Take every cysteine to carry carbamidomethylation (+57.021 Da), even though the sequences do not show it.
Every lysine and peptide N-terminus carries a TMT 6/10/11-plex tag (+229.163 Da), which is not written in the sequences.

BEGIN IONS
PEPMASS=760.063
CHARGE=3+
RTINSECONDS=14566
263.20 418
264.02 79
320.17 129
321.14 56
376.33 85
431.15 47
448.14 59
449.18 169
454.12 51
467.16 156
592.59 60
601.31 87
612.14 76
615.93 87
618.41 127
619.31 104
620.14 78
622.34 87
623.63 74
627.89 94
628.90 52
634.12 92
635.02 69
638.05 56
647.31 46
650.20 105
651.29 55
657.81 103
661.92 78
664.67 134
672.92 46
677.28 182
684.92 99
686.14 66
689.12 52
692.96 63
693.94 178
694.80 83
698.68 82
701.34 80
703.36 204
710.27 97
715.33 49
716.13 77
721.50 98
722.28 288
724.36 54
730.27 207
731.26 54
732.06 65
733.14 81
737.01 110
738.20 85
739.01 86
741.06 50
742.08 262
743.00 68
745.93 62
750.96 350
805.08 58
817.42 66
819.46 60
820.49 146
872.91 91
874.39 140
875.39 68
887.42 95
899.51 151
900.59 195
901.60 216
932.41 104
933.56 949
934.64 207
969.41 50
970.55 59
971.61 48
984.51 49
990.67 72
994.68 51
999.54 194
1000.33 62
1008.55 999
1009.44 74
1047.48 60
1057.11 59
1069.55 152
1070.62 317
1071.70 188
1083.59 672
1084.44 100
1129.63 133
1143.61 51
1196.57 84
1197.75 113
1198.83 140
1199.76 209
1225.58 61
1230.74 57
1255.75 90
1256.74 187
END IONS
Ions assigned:
- y(2), 263.20
- b(11)-H2O^2, 693.94
- b(4)-H2O or b(11)^2, 703.36
- b(4), 721.50
- y(7), 730.27
- y(7)+i, 731.26
- y(8), 817.42
- b(5), 820.49
- b(15)^2, 872.91
- y(9), 874.39
- y(9)+i, 875.39
- b(16)^2, 901.60
- b(6), 933.56
- b(6)+i, 934.64
- b(18)^2, 1008.55
- b(19)^2, 1057.11
- b(8), 1129.63
- b(9), 1230.74
Suggested sequence: NTFEVIPVTSSGSPVGDVPF
Certainty: strong
Theoretical neutral mass: 2277.1732 Da; Bonds covered: 12 of 19; Precursor neutral mass: 2277.167 Da

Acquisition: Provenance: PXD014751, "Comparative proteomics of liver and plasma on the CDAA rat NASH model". The sample analysed here came from Rattus norvegicus. Experimental condition: strain: Han Wistar (RjHan:WI); time: 12 weeks on diet; diet: CDAA and CSAA animals mixed in one TMT plex. Digestion of the proteins employed trypsin. Spectra from Orbitrap Fusion Lumos, fragmentation method CID. Fragment tolerance: 0.5 m/z.